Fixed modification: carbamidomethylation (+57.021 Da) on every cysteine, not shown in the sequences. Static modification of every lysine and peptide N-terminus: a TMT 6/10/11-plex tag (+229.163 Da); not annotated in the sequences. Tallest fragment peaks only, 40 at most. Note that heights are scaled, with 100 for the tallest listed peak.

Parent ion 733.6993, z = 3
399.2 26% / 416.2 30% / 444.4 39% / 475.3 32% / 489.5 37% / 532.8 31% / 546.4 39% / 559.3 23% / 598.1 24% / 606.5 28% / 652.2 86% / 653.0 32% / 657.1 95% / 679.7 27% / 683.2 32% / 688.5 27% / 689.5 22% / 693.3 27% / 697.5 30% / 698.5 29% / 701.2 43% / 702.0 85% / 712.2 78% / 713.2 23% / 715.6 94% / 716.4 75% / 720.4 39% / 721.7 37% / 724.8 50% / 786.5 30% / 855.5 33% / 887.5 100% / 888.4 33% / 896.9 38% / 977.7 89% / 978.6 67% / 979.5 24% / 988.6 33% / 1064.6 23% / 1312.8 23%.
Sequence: ATQQQYDFTPTQASVER, good, 90%
Precursor mass error: -2.1 ppm
Backbone bonds with an ion: 5 of 16
Source protein: DNA-dependent protein kinase catalytic subunit (Prkdc, P97313)
Protein positions: 2633-2649
Taxon: Mus musculus
Neutral mass: 2198.076 Da
Order taken from the database: A1-Q5, Y6-D7, P10-A13, S14-R17
Annotated peaks:
887.5  y8
657.1  b9^2
444.4  y8^2
988.6  y9
855.5  b13^2
888.4  y8 M+1
786.5  b5
606.5  b8^2
1312.8  b9
559.3  y10-H2O^2
1064.6  b7

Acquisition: Taxon: Mus musculus. Enzymatic digestion was performed using trypsin. MS2 spectra: CID, acquired on Orbitrap Fusion Lumos. Fragment masses are of low resolution, good to about 0.5 m/z.